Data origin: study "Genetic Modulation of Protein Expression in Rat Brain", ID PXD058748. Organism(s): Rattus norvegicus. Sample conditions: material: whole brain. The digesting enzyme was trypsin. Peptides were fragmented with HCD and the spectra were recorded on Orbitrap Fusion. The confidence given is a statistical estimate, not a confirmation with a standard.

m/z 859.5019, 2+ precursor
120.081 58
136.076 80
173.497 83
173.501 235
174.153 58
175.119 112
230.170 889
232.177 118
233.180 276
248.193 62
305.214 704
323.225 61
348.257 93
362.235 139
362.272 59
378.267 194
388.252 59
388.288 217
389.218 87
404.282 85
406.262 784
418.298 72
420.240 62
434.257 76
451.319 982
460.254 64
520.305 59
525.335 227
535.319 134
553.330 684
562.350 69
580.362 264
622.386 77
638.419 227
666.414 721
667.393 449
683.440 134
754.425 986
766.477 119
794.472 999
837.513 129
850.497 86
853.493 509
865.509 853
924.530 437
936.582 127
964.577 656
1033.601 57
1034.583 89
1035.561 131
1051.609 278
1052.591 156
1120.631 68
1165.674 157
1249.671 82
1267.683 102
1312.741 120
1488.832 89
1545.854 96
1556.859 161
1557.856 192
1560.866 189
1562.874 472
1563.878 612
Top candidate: [+304.2071]-TFLQAVSSEK[+304.2071]
How sure: 99%
Molecular formula: C65[13C]14H130N14[15N]4O23; Theoretical neutral mass: 1716.9907 Da; Cleavages seen: 9 of 9; Species: Rattus norvegicus; Observed mass: 1716.989 Da; Residues whose order the peaks leave open: none
Explained peaks: b4 at 794.472 | y4 at 754.425 | y1 at 451.319 | b5 at 865.509 | b1 at 406.262 | b3 at 666.414 | tag ion at 305.214 | b2 at 553.330 | b6 at 964.577 | y5 at 853.493 | y3 at 667.393 | y6 at 924.530 | b7 at 1051.609 | y2 at 580.362 | a2 at 525.335 | a3 at 638.419 | a1 at 378.267 | y8 at 1165.674 | y7 at 1052.591 | b2-H2O at 535.319 | y7-NH3 at 1035.561 | a5 at 837.513 | a6 at 936.582 | y9 at 1312.741 | a4 at 766.477 | b9 at 1267.683 | b7-NH3 at 1034.583 | internal FLQ at 389.218 | precursor-H2O^2 at 850.497 | b9-H2O at 1249.671 | y2-H2O at 562.350 | b8-H2O at 1120.631 | internal FLQA at 460.254 | imm. F at 120.081 | b7-H2O at 1033.601